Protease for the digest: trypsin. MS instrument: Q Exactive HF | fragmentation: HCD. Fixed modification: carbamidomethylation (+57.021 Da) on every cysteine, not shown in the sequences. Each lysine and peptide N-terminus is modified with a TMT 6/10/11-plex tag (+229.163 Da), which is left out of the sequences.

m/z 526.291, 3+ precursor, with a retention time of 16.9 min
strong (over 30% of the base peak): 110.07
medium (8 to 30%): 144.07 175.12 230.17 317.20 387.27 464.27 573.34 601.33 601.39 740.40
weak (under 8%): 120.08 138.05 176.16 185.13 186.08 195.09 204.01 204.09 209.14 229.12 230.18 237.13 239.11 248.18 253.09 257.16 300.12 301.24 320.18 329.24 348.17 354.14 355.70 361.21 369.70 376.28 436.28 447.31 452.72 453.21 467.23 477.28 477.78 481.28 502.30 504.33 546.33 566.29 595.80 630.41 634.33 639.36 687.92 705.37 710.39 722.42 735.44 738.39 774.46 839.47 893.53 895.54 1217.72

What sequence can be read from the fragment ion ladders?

Precursor m/z 526.291 at 3+ works out to 1575.851 Da neutral mass.

The y series goes from the C-terminus, and its starting value is water plus a proton (19.018):
y1 175.12: +156.10 = R
y3 387.27: +212.15 = maybe L/I + V; order not shown
y4 502.30: +115.03 = D
y5 639.36: +137.06 = H
y6 740.40: +101.04 = T
y7 839.47: +99.07 = V
How far from the last y ion to MH+? 737.39 = residues not identified by this step

b-ion ladder, read starting at the N-terminus, from a single proton (1.007):
b1 317.20: +316.19 = S with the terminal +229.16
b2 464.27: +147.07 = F
b3 601.33: +137.06 = H
b4 738.39: +137.06 = H

These steps get as far as SFHHVTHD<212.15>R, leaving the gaps open.

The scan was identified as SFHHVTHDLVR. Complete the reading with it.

212.15 Da is LV, whose residues add up to 212.152.
The whole peptide comes to 1575.847 Da, against 1575.851 measured.

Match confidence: confident, 99%
Interpreted peaks:
imm H: 110.07
imm F: 120.08
y1: 175.12
int. HV-CO: 209.14
int. DL: 229.12
tag ion: 230.17
int. HV: 237.13
int. TH: 239.11
int. HD: 253.09
y2-NH3: 257.16
b1: 317.20
y5++: 320.18
int. THD: 354.14
b4++: 369.70
y3: 387.27
a2: 436.28
int. VTHD: 453.21
b2: 464.27
int. THDL: 467.23
y4: 502.30
a3: 573.34
b8++: 595.80
b3: 601.33
y5: 639.36
a4: 710.39
b4: 738.39
y6: 740.40
y7: 839.47